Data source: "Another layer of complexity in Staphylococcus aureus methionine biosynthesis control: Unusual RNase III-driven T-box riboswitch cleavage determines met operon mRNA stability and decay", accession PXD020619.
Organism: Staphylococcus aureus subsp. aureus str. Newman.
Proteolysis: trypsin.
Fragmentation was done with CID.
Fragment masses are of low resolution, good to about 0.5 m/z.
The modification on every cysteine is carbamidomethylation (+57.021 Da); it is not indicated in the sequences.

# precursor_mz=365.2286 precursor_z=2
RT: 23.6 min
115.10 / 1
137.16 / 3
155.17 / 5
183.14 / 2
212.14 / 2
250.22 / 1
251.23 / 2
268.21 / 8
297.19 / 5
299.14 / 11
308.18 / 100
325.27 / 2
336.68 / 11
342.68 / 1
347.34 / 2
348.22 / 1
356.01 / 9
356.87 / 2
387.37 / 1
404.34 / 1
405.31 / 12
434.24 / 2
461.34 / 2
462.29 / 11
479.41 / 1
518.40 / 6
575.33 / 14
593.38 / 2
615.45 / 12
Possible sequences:
- GGPIHLK(+8)	99%
Mods: a heavy SILAC label on K7
Elemental formula: C27[13C]6H56N8[15N]2O8
Theoretical neutral mass: 728.4425 Da
Mass error: +0.3 ppm
Share of listed intensity explained: 83%
Cleavages seen: 6 of 6
Protein: Thiol peroxidase (tpx, P66954)
Matched peaks: 137.16 is y(1)-H2O | 155.17 is y(1) | 212.14 is b(3) | 268.21 is y(2) | 297.19 is a(4) | 308.18 is y(5)²⁺ | 325.27 is b(4) | 336.68 is y(6)²⁺ | 405.31 is y(3) | 434.24 is a(5) | 462.29 is b(5) | 518.40 is y(4) | 575.33 is b(6) | 615.45 is y(5)